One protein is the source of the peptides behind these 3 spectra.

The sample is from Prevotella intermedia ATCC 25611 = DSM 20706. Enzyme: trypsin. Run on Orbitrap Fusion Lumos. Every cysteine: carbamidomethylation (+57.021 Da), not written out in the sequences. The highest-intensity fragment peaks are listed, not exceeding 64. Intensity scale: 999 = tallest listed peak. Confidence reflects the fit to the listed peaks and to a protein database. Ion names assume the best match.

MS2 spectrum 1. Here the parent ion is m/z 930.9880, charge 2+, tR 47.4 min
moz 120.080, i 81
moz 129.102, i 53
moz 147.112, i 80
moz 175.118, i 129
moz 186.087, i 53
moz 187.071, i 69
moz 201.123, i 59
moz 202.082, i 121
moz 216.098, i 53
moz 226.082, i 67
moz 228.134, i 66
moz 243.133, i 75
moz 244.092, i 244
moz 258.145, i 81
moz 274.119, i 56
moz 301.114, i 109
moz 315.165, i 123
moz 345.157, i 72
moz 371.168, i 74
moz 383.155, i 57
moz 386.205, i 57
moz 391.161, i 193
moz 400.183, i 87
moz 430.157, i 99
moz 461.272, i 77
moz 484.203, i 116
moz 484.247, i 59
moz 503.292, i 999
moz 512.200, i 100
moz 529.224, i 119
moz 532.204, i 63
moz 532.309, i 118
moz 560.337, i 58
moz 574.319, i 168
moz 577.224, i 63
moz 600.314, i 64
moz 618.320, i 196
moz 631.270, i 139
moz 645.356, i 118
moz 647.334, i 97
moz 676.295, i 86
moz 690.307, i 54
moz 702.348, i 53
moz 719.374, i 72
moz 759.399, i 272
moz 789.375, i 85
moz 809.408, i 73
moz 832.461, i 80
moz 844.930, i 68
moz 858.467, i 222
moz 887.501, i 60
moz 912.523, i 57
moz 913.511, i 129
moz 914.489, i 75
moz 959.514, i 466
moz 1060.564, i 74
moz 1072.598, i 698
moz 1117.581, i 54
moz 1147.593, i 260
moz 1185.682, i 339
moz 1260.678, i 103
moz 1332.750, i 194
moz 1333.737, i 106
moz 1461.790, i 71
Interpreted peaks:
120.08,immonium F
129.10,a2
147.11,y1
186.09,int NA
187.07,int GE
201.12,int TV
216.10,int EN-CO
226.08,int EN-H2O
228.13,int NI
243.13,int IE
244.09,int EN
258.15,a3
301.11,int GEN
315.17,int TVN
371.17,int NAAN
383.16,b4-NH3
386.21,int TVNA
391.16,int NEF
400.18,b4
430.16,int GENE
512.20,b5-NH3
529.22,b5
574.32,y5
645.36,y6
676.30,b6
759.40,y7
789.38,b7
858.47,y8
959.51,y9
1072.60,y10
1185.68,y11
1332.75,y12
1461.79,y13
Best match: VGENEFILTVNAANIEK
Match confidence: confident, 99%
Alternative assignments: nothing close

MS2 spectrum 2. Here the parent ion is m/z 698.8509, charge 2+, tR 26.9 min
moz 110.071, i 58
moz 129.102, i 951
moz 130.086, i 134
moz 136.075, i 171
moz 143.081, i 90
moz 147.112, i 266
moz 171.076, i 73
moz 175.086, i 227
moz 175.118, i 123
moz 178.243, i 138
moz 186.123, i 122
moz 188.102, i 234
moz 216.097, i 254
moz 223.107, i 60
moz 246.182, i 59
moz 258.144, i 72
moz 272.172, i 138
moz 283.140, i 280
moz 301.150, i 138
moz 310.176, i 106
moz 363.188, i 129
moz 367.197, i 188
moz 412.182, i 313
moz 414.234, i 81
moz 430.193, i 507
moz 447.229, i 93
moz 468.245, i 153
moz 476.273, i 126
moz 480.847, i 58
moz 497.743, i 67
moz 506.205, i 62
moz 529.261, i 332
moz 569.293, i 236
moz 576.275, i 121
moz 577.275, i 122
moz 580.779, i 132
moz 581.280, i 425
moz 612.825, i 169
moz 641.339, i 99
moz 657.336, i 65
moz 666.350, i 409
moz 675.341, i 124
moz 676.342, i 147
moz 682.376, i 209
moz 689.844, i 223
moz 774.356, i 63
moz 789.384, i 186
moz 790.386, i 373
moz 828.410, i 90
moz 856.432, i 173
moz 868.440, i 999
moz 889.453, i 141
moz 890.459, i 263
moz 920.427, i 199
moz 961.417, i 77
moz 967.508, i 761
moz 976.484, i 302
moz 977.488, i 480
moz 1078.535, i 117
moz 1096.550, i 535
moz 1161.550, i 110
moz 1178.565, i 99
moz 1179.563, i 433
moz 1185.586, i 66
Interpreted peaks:
129.10,y1-H2O
130.09,y1-NH3
136.08,immonium Y
147.11,y1
186.12,int GK
258.14,int KE
283.14,b3-H2O
301.15,b3
310.18,y2
367.20,y3
412.18,b4-H2O
414.23,int GKEV
430.19,b4
468.25,y4
529.26,b5
569.29,y5
612.83,y11^2
641.34,y12^2
682.38,y6
689.84,precursor-H2O^2
828.41,b8
868.44,y8
967.51,y9
1078.54,y10-H2O
1096.55,y10
Best match: DGKEVGEITTGYK
Match confidence: confident, 99%
Alternative assignments: nothing close

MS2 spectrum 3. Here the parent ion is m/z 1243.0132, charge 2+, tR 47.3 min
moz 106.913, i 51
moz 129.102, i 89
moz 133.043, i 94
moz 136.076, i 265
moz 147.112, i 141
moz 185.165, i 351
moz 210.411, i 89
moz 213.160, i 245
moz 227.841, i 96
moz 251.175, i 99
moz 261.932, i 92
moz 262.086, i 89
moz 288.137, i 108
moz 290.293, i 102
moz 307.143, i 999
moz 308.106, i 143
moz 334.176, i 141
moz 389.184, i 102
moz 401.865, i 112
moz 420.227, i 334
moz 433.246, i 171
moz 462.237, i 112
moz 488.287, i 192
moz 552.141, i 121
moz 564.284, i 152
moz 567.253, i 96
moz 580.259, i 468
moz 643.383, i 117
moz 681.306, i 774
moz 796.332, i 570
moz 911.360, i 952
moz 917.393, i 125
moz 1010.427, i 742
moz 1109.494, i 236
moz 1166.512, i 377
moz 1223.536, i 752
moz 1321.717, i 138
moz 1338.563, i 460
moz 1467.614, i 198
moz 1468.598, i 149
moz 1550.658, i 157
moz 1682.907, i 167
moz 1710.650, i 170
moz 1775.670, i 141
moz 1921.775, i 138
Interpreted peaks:
129.10,y1-H2O
133.04,immonium C(cam)
136.08,immonium Y
147.11,y1
185.17,a2
213.16,b2
262.09,int TC
307.14,y2
308.11,int FC
334.18,int LYG
420.23,y3
433.25,b4
552.14,int CM[Oxidation]ED
564.28,b5
580.26,y4
681.31,y5
796.33,y6
911.36,y7
1010.43,y8
1109.49,y9
1166.51,y10
1223.54,y11
1338.56,y12
1467.61,y13
Best match: VLYGMFCM[Oxidation]EDGGVVDDTCICK
Match confidence: confident, 98%
Alternative assignments: nothing close

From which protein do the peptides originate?
Aminomethyltransferase (gcvT, A0A246ET92).

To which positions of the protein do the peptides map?
VLYGMFCMEDGGVVDDTCICK (83-103), VGENEFILTVNAANIEK (104-120), DGKEVGEITTGYK (301-313).

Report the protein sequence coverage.
The covered part amounts to 51 of 361 residues (14%).